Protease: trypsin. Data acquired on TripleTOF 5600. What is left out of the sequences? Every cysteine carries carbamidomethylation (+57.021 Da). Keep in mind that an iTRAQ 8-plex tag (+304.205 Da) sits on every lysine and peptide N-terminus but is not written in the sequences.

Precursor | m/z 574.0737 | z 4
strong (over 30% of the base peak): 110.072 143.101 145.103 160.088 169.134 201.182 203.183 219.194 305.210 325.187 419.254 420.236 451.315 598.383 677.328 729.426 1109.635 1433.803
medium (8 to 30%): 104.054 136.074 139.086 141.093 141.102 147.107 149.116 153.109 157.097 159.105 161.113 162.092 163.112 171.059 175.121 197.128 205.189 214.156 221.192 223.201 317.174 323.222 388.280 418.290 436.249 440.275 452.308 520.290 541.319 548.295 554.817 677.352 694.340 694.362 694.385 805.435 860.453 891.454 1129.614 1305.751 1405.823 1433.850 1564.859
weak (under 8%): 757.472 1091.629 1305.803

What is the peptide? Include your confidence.
NEEKPVQMMFK 99%

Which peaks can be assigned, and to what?
imm. M 104.05, cleaved tag 305.21, int PVQ 325.19, b1 419.25, y1 451.32, b2 548.30, y2 598.38, b3 677.33, y3 729.43, y4 860.45, b4-H2O 1091.63, b4 1109.64, b6 1305.75, a7 1405.82, b7 1433.80, b8 1564.86

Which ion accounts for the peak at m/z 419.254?
m/z 419.254 is identified as b1, representing the first residue (N), charge 1+.

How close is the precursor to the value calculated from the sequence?
The computed m/z is 574.0757; the error is therefore -3.5 ppm.

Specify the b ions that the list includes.
b1, b2, b3, b4, b6, b7 and b8.

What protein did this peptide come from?
Serpin B6 (Serpinb6, Q60854), residues 194 to 204; it is shared, with other genes numbering 1.